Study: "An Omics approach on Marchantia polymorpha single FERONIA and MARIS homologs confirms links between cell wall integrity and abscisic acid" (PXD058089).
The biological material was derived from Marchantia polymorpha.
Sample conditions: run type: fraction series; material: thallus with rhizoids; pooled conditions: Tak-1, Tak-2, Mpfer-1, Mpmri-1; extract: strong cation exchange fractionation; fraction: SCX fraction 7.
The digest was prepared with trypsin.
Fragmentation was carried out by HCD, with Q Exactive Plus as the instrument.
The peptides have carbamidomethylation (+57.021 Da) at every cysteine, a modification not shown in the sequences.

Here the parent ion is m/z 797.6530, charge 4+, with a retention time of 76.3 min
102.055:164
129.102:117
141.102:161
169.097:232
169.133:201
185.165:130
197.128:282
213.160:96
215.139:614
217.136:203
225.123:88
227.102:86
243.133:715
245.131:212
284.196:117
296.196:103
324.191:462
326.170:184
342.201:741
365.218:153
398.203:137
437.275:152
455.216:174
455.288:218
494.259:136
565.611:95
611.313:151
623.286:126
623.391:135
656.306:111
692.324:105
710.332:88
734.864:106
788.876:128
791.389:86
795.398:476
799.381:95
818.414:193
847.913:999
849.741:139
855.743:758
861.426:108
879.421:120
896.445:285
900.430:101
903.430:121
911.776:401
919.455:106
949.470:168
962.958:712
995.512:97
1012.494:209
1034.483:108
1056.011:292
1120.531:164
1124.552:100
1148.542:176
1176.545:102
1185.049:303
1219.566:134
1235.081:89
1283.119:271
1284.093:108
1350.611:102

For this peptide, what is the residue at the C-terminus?
Lysine, written K.

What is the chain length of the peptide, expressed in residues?
29 residues in total.

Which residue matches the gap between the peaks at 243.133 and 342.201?
The gap amounts to 99.068; the matching residue is valine (V) at residue mass 99.068.

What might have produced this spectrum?
EIVLPAPVEESVTEPESEKEVTPSPTHEK (0.99)

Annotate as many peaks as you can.
a1 = 102.06, y1-H2O = 129.10, int(PA-CO) = 141.10, int(PA) = 169.10, int(PV-CO) = 169.13, int(IV-CO) = 185.17, int(PV) = 197.13, int(IV) = 213.16, a2 = 215.14, b2-H2O = 225.12, int(EP) = 227.10, b2 = 243.13, b3-H2O = 324.19, int(PVE) = 326.17, b3 = 342.20, int(PAPV) = 365.22, y7^2 = 398.20, b4-H2O = 437.28, int(PVEE) = 455.22, b4 = 455.29, int(PAPVE) = 494.26, y15^3 = 565.61, y5 = 611.31, y13^2 = 734.86, y7 = 795.40, y14^2 = 799.38, y15^2 = 847.91, y23^3 = 855.74, y24^3 = 879.42, y8 = 896.45, y16-H2O^2 = 903.43, y25^3 = 911.78, y26^3 = 949.47, y17^2 = 962.96, y9 = 995.51, y18^2 = 1012.49, y19^2 = 1056.01, y20^2 = 1120.53, y10 = 1124.55, y21-NH3^2 = 1176.55, y21^2 = 1185.05, y23^2 = 1283.12
Probably co-isolated: MIMGQDTPDNGFLR, 2+, precursor 797.87. Ions: b2 = 245.13, y7 = 818.41, y8 = 919.46, y9 = 1034.48, y11 = 1219.57, y12 = 1350.61